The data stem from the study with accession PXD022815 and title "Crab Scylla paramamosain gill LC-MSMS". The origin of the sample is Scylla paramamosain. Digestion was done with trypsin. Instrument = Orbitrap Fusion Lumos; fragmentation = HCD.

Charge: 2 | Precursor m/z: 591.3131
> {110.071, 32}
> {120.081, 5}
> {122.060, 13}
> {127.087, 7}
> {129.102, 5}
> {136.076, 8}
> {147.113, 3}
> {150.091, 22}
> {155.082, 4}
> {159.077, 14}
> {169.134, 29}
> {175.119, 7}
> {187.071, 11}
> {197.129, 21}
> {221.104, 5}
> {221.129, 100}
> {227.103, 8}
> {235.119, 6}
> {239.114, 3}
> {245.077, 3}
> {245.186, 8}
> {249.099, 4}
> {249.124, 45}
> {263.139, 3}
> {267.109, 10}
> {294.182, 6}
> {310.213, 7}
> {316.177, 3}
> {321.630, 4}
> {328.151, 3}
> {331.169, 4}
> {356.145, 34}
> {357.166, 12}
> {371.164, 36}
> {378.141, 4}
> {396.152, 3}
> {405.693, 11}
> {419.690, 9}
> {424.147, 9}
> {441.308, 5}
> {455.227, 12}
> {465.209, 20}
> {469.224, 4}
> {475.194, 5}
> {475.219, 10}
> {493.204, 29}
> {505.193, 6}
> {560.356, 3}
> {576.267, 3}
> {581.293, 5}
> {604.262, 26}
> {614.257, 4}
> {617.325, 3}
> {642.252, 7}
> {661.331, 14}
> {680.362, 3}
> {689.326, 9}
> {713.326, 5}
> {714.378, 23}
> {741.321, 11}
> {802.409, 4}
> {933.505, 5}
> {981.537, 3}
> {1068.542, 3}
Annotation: 175.12 -> y1; 617.33 -> y5; 714.38 -> y6; 981.54 -> y9
Top hit: EAGPLPALEER
Probability: 90%
Calculated monoisotopic mass: 1180.6088 Da
Share of listed intensity explained: 5%
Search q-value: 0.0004
Source protein: Dystrophin (O3P69_020309, A0AAW0SKF8)
Protein positions: 1638-1648
Organism: Scylla paramamosain